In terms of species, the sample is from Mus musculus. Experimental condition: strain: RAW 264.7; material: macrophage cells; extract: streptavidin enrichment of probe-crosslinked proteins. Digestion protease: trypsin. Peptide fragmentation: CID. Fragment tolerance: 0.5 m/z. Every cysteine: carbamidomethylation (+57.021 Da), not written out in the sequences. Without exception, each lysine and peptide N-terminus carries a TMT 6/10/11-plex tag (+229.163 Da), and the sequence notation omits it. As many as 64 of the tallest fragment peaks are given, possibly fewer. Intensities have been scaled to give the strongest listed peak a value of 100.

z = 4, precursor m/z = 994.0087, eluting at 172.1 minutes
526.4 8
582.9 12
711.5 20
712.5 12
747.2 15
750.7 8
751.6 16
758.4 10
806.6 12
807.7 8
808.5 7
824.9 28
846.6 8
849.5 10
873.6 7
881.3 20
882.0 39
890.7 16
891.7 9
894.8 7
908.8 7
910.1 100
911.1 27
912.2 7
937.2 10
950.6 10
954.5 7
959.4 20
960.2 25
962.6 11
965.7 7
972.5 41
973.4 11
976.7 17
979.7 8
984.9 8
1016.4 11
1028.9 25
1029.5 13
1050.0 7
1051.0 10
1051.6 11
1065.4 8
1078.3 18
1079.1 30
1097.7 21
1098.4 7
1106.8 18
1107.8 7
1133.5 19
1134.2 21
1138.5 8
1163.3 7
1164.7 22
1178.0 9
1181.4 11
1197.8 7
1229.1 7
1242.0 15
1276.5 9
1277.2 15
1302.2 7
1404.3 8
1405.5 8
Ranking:
1. FQSSAVMALQEASEAYLVGLFEDTN[+0.9840]LCAIHAK - moderate
Measured neutral mass: 3972.006 Da
Fragment matches:
y11^2 or y5-NH3: 751.6
y12^2: 824.9
b6: 849.5
y14^2: 910.1
y16^2: 1016.4
b17^2: 1028.9
b8: 1051.6
b18^2: 1078.3
y17^2 or b19-H2O^2: 1097.7
b19^2: 1106.8
y18^2: 1133.5
b20^2: 1163.3
b9: 1164.7
y19^2: 1197.8
y21^2: 1276.5
y23^2: 1405.5